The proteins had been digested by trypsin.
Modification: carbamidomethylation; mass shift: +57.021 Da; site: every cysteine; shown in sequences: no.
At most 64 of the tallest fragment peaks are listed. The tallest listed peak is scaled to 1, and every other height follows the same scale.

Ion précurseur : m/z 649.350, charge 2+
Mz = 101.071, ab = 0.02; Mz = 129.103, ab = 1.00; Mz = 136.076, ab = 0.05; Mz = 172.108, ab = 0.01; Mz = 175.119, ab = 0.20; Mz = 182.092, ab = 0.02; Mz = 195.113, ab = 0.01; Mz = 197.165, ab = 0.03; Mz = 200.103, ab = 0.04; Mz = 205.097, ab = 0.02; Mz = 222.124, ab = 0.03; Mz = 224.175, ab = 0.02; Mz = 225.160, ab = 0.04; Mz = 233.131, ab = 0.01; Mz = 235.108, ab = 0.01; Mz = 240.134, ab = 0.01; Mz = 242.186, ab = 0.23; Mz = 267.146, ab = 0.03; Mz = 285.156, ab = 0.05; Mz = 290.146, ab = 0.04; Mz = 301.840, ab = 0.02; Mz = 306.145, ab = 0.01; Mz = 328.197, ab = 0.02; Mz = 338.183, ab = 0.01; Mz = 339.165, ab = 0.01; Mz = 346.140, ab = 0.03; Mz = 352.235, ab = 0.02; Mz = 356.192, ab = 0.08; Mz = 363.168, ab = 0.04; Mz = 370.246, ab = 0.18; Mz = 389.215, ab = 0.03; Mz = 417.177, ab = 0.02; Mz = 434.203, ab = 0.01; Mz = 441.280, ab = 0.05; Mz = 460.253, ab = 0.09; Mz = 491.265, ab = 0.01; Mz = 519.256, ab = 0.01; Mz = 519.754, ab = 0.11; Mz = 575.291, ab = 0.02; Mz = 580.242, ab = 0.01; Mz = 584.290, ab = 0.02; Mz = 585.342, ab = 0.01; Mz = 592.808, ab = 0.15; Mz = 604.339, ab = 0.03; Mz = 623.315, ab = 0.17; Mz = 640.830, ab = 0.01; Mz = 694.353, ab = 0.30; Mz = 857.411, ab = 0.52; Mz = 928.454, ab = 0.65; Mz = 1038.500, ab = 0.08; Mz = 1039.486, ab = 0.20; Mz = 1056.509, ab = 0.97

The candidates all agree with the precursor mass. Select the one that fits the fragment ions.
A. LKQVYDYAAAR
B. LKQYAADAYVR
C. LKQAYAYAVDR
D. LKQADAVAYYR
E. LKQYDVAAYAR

Option C. Matched b and y ions: 7 for A, 9 for B, 14 for C, 9 for D and 6 for E.

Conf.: 99%
Peak labels: y9 1056.509, y8 928.454, y7 857.411, y6 694.353, b2 242.186, y9-NH3 1039.486, y1 175.119, b3 370.246, y5 623.315, y10^2 592.808, y9-H2O^2 519.754, y4 460.253, y9-H2O 1038.500, Imm-Y 136.076, b4 441.280, internal-QA 200.103, y2 290.146, b2-NH3 225.160, internal-QAY 363.168, y3 389.215, b5 604.339, y10-NH3^2 584.290, Imm-Q 101.071, b2-H2O 224.175, internal-KQA 328.197, b3-H2O 352.235, internal-AY 235.108, internal-AYA 306.145, precursor-NH3^2 640.830, internal-KQAY 491.265, internal-QA-CO 172.108, internal-QAYA 434.203, y6-NH3^2 339.165